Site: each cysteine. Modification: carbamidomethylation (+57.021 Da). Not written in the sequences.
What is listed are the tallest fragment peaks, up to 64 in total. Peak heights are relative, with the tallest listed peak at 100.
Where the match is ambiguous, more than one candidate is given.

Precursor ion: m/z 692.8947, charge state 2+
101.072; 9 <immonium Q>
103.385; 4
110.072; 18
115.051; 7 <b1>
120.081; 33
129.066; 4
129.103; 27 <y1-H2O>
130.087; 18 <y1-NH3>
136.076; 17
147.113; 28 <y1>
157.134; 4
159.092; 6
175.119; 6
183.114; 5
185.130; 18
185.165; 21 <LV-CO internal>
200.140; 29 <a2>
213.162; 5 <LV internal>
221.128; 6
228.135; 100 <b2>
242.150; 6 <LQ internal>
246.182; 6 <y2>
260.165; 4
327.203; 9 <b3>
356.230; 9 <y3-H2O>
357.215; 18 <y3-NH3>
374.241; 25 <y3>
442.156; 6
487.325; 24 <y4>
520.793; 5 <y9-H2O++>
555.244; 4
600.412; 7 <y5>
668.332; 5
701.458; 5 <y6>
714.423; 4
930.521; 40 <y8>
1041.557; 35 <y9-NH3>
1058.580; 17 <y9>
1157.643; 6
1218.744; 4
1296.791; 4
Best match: [Carbamyl]-ALVQNDTLLQVK (prob. 0.85)
Modified residues: carbamylation on the N-terminus | Molecular formula: C60H105N17O20 | Calculated monoisotopic mass: 1383.7722 Da | Precursor mass error: +1.9 ppm | Share of listed intensity explained: 74% | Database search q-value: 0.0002 | Taxon: Homo sapiens | Precursor neutral mass: 1383.775 Da

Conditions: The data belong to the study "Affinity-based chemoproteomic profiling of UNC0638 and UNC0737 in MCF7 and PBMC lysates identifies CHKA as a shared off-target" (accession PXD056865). Sample origin: Homo sapiens. The proteins were cleaved with trypsin. The experiment used Q Exactive as its mass spectrometer. Where isotope peaks gave a fragment's charge, it was converted to its singly charged m/z.